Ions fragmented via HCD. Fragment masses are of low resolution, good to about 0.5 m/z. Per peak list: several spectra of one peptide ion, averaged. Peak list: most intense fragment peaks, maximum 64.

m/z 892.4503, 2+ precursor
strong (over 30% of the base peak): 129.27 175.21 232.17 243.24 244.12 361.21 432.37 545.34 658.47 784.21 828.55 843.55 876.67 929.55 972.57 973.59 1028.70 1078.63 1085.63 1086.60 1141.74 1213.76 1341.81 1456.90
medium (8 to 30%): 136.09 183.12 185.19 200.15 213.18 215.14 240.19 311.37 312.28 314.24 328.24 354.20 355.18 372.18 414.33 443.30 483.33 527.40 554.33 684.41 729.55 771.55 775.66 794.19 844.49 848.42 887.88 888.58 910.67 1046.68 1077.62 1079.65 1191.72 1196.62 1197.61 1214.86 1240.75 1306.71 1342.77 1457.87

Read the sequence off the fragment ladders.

The precursor ion (m/z 892.4503, charge 2+) has a neutral mass of 1782.886 Da.

Starting from water plus a proton (19.018), the y series reads from the C-terminus:
y1 175.21: +156.19 = R
y2 232.17: +56.96 = G
y3 361.21: +129.04 = E
y4 432.37: +71.16 = A
y5 545.34: +112.97 = L/I
y6 658.47: +113.13 = L/I
y7 729.55: +71.08 = A
y8 843.55: +114.00 = N
y9 972.57: +129.02 = E
y10 1085.63: +113.06 = L/I
y11 1213.76: +128.13 = K/Q
y12 1341.81: +128.05 = K/Q
y13 1456.90: +115.09 = D
How far from the last y ion to MH+? 326.99 = a gap (residues unknown)

b series, N-terminal residue first, counted from a proton (1.007):
b2 200.15: +199.14 = a gap (could be A + K/Q, in either order)
b3 328.24: +128.09 = K/Q
b4 443.30: +115.06 = D

Partial sequence: (199.14 Da)(K/Q)D(K/Q)(K/Q)LENALLAEGR. L stands for leucine or isoleucine, which have the same mass.

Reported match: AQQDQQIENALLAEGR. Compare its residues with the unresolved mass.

199.14 = AQ (calculated 199.096)
Whole peptide: calculated 1782.886 Da, measured 1782.886.

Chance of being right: 99%
Labelled peaks: {"175.21": "y1", "183.12": "b2-NH3", "200.15": "b2", "215.14": "y2-NH3", "232.17": "y2", "328.24": "b3", "361.21": "y3", "414.33": "y4-H2O", "432.37": "y4", "443.30": "b4", "527.40": "y5-H2O", "545.34": "y5", "554.33": "b5-NH3", "658.47": "y6", "729.55": "y7", "843.55": "y8", "844.49": "y8 iso1", "972.57": "y9", "973.59": "y9 iso1", "1085.63": "y10", "1086.60": "y10 iso1", "1196.62": "y11-NH3", "1197.61": "y11-NH3 iso1", "1213.76": "y11", "1214.86": "y11 iso1", "1341.81": "y12", "1342.77": "y12 iso1", "1456.90": "y13", "1457.87": "y13 iso1"}